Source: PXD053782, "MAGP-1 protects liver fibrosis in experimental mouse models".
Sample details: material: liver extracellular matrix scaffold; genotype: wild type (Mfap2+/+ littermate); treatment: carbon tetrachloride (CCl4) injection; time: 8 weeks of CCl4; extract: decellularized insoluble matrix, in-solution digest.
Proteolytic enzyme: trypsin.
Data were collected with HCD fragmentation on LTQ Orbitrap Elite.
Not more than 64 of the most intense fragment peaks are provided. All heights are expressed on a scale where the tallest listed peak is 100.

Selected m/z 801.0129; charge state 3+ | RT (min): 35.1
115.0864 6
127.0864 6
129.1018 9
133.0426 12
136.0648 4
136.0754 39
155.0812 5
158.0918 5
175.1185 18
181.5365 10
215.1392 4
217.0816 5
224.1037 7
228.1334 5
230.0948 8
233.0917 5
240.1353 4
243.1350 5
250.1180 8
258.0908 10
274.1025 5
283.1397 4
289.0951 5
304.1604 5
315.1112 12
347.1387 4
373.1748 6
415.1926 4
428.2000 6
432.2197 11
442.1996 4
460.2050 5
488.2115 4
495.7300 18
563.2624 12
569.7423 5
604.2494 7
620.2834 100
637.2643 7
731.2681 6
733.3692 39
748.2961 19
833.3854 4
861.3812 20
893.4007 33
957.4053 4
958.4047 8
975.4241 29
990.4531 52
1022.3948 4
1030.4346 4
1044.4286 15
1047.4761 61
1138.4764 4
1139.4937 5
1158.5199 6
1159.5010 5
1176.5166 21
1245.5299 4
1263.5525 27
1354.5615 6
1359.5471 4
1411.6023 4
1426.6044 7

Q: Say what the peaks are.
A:
y1: 175.1185
y2: 304.1604
y3: 432.2197
y4: 563.2624
y5: 620.2834
y6: 733.3692
y7: 893.4007
y8: 990.4531
y8^2: 495.7300
y9: 1047.4761
y10: 1176.5166
y11: 1263.5525
y12: 1426.6044
b3: 373.1748
b4: 460.2050
b6: 748.2961
b7: 861.3812
b8: 975.4241
b8^2: 488.2115
b9: 1138.4764
b9^2: 569.7423
b11: 1354.5615
y1-17: 158.0918
y3-17: 415.1926
y10-17: 1159.5010
y11-18: 1245.5299
b2-18: 240.1353
b4-18: 442.1996
b6-17: 731.2681
b8-18: 957.4053
b8-17: 958.4047
a7: 833.3854
GP-28 internal: 127.0864
GP internal: 155.0812
SE internal: 217.0816
LN internal: 228.1334
PC[Carbamidomethyl]-28 internal: 230.0948
PC[Carbamidomethyl] internal: 258.0908
SEG internal: 274.1025
C[Carbamidomethyl]Q internal: 289.0951
GPC[Carbamidomethyl] internal: 315.1112
GPC[Carbamidomethyl]L internal: 428.2000
immonium C(cam): 133.0426
immonium Y: 136.0754

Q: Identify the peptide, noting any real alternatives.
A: KEDSC[Carbamidomethyl]QLNYSEGPC[Carbamidomethyl]LGMQER
Confidence in the match: high

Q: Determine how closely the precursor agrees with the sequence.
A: From the calculated m/z, 801.0121, an error of +1.0 ppm follows.